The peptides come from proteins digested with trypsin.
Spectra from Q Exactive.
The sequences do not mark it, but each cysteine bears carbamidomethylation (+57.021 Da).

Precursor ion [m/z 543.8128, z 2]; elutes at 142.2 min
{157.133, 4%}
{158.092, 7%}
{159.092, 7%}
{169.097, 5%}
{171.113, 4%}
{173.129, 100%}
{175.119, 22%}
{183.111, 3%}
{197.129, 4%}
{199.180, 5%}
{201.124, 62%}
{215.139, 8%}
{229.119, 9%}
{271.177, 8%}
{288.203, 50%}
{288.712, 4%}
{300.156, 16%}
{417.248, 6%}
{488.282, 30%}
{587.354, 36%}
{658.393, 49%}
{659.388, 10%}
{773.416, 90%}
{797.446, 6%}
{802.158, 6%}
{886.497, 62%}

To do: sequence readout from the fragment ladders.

Precursor neutral mass is 1085.611 Da (m/z 543.8128, charge state 2+).

Series: y; read from: C-terminus; start: water plus a proton (19.018):
y1 175.119: +156.101 = R
y2 288.203: +113.084 = L/I
y3 417.248: +129.045 = E
y4 488.282: +71.034 = A
y5 587.354: +99.072 = V
y6 658.393: +71.039 = A
y7 773.416: +115.023 = D
y8 886.497: +113.081 = L/I
What remains between the final y ion and the whole peptide (MH+)? 200.12 = perhaps L/I + S, or T + V (order unknown)

From these steps alone: [gap 200.12]LDAVAELR. Each L may be isoleucine.

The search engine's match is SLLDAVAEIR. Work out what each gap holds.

- SL: calculated 200.116, observed 200.12
The peptide's calculated mass is 1085.608 Da.

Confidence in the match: 99%
Peak labels:
ion	m/z
y1-NH3	158.092
AV internal	171.113
a2	173.129
y1	175.119
b2-H2O	183.111
b2	201.124
LD internal	229.119
y2-NH3	271.177
y2	288.203
LDA internal	300.156
y3	417.248
y4	488.282
y5	587.354
y6	658.393
y7	773.416
y8	886.497